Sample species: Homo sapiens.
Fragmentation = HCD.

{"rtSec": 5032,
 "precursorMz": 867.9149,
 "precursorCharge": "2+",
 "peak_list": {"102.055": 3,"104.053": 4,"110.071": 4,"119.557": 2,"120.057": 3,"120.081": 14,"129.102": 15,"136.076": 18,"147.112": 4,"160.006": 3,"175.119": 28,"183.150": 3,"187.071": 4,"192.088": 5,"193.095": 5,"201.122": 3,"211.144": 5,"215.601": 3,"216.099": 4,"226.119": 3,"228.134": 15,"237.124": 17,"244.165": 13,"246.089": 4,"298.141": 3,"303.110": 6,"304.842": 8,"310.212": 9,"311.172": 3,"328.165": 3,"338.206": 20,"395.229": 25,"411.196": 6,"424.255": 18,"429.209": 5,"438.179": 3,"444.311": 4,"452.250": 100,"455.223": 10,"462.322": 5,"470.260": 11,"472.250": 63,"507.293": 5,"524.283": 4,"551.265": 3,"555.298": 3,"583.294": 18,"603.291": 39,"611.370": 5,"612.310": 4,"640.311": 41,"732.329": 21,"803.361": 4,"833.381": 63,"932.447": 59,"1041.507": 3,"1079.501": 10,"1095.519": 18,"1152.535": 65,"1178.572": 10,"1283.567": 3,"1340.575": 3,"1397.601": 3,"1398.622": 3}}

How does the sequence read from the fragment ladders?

The precursor appears at m/z 867.9149 with charge 2+; its neutral mass is 1733.815 Da.

With water plus a proton (19.018) as the starting point, the y ladder from the C-terminus reads:
y1 175.119: +156.101 = R
y? 472.250: +297.131 = an unresolved gap
y? 603.291: +131.041 = M
y? 732.329: +129.038 = E
y? 833.381: +101.052 = T
y? 932.447: +99.066 = V
y? 1095.519: +163.072 = Y
y? 1152.535: +57.016 = G
y? 1283.567: +131.032 = M
y? 1340.575: +57.008 = G
y? 1397.601: +57.026 = G
The gap from the last y ion to the whole peptide (MH+) is 337.22, which corresponds to an unresolved gap

b ions: N-terminus first, starting mass one proton (1.007):
b? 338.206: +337.199 = an unresolved gap
b? 395.229: +57.023 = G
b? 452.250: +57.021 = G
b? 583.294: +131.044 = M
b? 640.311: +57.017 = G

These steps get as far as [gap 337.199]GGMGYVTEM[gap 297.131]R, leaving the gaps open.

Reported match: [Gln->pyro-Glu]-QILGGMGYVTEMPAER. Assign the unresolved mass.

The gap of 337.199 is [Gln->pyro-Glu]-QIL, calculated 337.200.
The gap of 297.131 is PAE, calculated 297.132.
The peptide's calculated mass is 1733.812 Da.

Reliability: near certain, 99%
What each peak is: 175.119 = y1+ | 472.250 = y4+ | 603.291 = y5+ | 732.329 = y6+ | 833.381 = y7+ | 932.447 = y8+ | 1095.519 = y9+ | 1152.535 = y10+ | 1283.567 = y11+ | 1340.575 = y12+ | 1397.601 = y13+ | 338.206 = b3+ | 395.229 = b4+ | 452.250 = b5+ | 583.294 = b6+ | 640.311 = b7+ | 455.223 = y4-NH3+ | 310.212 = a3+ | 424.255 = a5+ | 555.298 = a6+ | 201.122 = internal VT | 228.134 = internal LGG | 246.089 = internal GGM | 298.141 = internal PAE | 303.110 = internal GGMG | 102.055 = imm E | 104.053 = imm M | 136.076 = imm Y